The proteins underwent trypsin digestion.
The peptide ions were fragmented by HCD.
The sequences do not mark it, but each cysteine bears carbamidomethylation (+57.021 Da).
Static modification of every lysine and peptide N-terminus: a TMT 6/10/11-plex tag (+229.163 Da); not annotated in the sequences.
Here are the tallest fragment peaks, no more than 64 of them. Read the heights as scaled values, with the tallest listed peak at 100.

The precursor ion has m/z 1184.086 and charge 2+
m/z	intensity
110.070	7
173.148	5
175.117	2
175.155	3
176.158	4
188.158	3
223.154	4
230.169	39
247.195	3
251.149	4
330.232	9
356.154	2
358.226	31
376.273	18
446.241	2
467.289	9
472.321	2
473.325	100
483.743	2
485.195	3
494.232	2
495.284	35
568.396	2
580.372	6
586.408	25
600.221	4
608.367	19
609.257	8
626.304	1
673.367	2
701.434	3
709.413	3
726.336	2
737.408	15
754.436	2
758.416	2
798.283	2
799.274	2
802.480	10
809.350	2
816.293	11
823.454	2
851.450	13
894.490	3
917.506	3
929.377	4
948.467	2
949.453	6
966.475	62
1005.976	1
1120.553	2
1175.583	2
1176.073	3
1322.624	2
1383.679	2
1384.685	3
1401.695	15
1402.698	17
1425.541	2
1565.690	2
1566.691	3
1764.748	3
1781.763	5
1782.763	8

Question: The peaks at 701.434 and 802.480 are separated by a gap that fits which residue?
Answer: The gap amounts to 101.046; the matching residue is threonine (T) at residue mass 101.048.

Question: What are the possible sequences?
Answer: QHLENDPGSNEDTDIPK 0.99

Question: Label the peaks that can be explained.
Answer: H immonium (110.070); int HL-CO (223.154); whole tag (230.169); int HL (251.149); a1 (330.232); int PGSN (356.154); b1 (358.226); y1 (376.273); a2 (467.289); y2 (473.325); int PGSNE (485.195); int HLEN (494.232); b2 (495.284); y3-H2O (568.396); a3 (580.372); y3 (586.408); int PGSNED (600.221); b3 (608.367); y4 (701.434); a4 (709.413); b4 (737.408); y5 (802.480); a5 (823.454); b5 (851.450); y6 (917.506); b6-H2O (948.467); b6-NH3 (949.453); b6 (966.475); b8 (1120.553); p-NH3^2+ (1175.583); y11-H2O (1383.679); y11-H2O iso1 (1384.685); y11 (1401.695); y11 iso1 (1402.698); b12 (1565.690); b12 iso1 (1566.691); b14-NH3 (1764.748); b14 (1781.763); b14 iso1 (1782.763)

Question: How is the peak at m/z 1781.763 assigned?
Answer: m/z 1781.763 is identified as b14, representing the first 14 residues (QHLENDPGSNEDTD), charge 1+.